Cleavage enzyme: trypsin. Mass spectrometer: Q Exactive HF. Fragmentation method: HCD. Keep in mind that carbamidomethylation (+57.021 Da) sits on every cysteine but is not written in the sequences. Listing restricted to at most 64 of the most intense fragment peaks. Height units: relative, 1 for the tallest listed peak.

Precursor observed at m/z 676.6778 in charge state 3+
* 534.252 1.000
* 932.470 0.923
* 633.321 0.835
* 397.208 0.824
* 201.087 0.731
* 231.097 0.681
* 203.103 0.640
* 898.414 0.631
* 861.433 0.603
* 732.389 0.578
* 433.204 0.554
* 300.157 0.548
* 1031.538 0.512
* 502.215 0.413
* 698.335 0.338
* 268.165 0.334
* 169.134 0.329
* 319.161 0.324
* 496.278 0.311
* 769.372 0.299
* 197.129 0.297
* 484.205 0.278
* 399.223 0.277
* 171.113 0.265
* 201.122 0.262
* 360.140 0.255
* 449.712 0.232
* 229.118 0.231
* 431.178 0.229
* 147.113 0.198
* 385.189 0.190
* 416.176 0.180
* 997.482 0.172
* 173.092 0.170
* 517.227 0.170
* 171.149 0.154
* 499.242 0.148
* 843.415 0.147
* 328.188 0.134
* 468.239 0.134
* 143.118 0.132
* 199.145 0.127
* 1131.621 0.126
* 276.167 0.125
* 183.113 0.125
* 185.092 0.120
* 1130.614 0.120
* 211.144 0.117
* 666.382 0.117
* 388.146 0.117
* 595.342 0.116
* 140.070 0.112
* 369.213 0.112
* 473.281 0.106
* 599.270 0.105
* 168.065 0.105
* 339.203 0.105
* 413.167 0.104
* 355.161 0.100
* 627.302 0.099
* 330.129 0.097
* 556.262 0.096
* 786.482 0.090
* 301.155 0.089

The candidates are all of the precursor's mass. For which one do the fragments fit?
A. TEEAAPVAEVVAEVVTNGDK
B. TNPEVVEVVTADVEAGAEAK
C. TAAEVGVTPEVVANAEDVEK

Answer: A

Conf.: very high, 99%
Fragment ions: y5+ (534.252), y9+ (932.470), y6+ (633.321), int PVAE (397.208), int EA (201.087), b2+ (231.097), a2+ (203.103), b9+ (898.414), y8+ (861.433), y7+ (732.389), y4+ (433.204), int VAE (300.157), y10+ (1031.538), b5+ (502.215), b7+ (698.335), int APV (268.165), int PV-CO (169.134), y3+ (319.161), int PVAEV (496.278), b8+ (769.372), int PV (197.129), b5-H2O+ (484.205), int VAEV (399.223), int VA (171.113), int VT (201.122), b3+ (360.140), int EV (229.118), b4+ (431.178), y1+ (147.113), y4-NH3+ (416.176), b10+ (997.482), int EA-CO (173.092), y5-NH3+ (517.227), int VV-CO (171.149), y8-H2O+ (843.415), int EVV (328.188), int VA-CO (143.118), int VV (199.145), y11+ iso1 (1131.621), int VT-H2O (183.113), y11+ (1130.614), int TNGD (388.146), int PVAEVV (595.342), b6+ (599.270), int AAPV (339.203), b4-H2O+ (413.167), int EEA (330.129)